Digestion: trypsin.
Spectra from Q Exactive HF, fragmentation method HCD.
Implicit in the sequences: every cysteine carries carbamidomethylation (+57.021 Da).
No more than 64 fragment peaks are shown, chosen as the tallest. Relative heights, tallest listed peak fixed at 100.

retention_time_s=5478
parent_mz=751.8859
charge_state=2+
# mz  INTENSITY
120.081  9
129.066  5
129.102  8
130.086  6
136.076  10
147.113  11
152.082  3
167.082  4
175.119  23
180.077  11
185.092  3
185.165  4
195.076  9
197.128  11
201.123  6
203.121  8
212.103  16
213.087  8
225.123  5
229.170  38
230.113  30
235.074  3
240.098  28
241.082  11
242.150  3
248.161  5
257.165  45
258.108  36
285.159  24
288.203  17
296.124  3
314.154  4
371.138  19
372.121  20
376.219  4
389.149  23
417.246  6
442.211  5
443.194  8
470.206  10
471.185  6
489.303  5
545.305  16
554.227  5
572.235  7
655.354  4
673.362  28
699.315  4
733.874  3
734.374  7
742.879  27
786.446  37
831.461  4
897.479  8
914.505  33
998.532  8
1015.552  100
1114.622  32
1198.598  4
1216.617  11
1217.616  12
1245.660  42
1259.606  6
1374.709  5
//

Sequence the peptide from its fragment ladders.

The precursor appears at m/z 751.8859 with charge 2+; its neutral mass is 1501.757 Da.

For the y series, read from the C-terminus and start from water plus a proton (19.018):
y1 175.119: +156.101 = R
y2 288.203: +113.084 = L/I
y3 417.246: +129.043 = E
y4 545.305: +128.059 = Q
y5 673.362: +128.057 = Q
y6 786.446: +113.084 = L/I
y7 914.505: +128.059 = Q
y8 1015.552: +101.047 = T
y9 1114.622: +99.070 = V
y10 1245.660: +131.038 = M
y11 1374.709: +129.049 = E
Step from the final y ion to the whole peptide (MH+): 128.06 = Q

b ladder, read from the N-terminal end, beginning with a proton (1.007):
b2 258.108: +257.101 = a gap (could be A + W, or C(+57.02) + P, or E + Q, in either order)
b3 389.149: +131.041 = M

The matched peptide reads QEMVTQLQQELR and has a calculated mass of 1501.756 Da. The steps do not tell L from I, so the letters chosen there are not shown by the ladders.

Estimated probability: 99%
Fragment assignments: {"1015.552": "y8+", "1245.660": "y10+", "786.446": "y6+", "258.108": "b2+", "914.505": "y7+", "1114.622": "y9+", "230.113": "a2+", "673.362": "y5+", "240.098": "b2-H2O+", "742.879": "prec-H2O++", "175.119": "y1+", "389.149": "b3+", "372.121": "b3-NH3+", "371.138": "b3-H2O+", "288.203": "y2+", "545.305": "y4+", "241.082": "b2-NH3+", "470.206": "b4-H2O+", "998.532": "y8-NH3+", "897.479": "y7-NH3+", "572.235": "b5-NH3+", "201.123": "internal VT", "417.246": "y3+", "1374.709": "y11+", "655.354": "y5-H2O+", "699.315": "b6-H2O+", "242.150": "internal QL"}